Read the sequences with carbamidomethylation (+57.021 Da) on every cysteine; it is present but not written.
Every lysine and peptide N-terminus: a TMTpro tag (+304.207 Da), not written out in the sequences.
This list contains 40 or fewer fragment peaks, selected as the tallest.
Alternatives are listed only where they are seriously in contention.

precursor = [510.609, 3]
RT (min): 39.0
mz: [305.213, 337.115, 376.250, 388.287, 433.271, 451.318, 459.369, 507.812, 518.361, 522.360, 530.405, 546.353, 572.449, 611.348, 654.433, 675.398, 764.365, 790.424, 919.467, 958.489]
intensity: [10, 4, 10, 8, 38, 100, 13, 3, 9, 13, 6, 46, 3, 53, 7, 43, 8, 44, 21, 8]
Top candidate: AGLEDECK
ID confidence: confident
Chemical formula: C52[13C]14H110N12[15N]4O22S | Monoisotopic mass: 1528.8052 Da | Explained intensity: 84% | Protein: Transport and Golgi organization protein 1 homolog (MIA3, Q5JRA6) | Order not fixed by the main ion series: none
Interpreted peaks: intact tag (305.213) | b1 (376.250) | b2 (433.271) | y1 (451.318) | a3 (518.361) | b3 (546.353) | y2 (611.348) | b4 (675.398) | b5 (790.424) | b6 (919.467)

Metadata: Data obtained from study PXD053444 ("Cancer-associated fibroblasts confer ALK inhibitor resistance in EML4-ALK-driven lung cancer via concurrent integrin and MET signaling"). Sample: Homo sapiens. Experimental condition: run type: fraction series; extract: whole proteome (no phospho-enrichment); tmt channels: vehicle (DMSO) or ALK inhibitor (AL1), monoculture or coculture with fibroblasts, 4 replicates each; fraction: 08. Enzyme: trypsin. Instrument for these spectra: Q Exactive.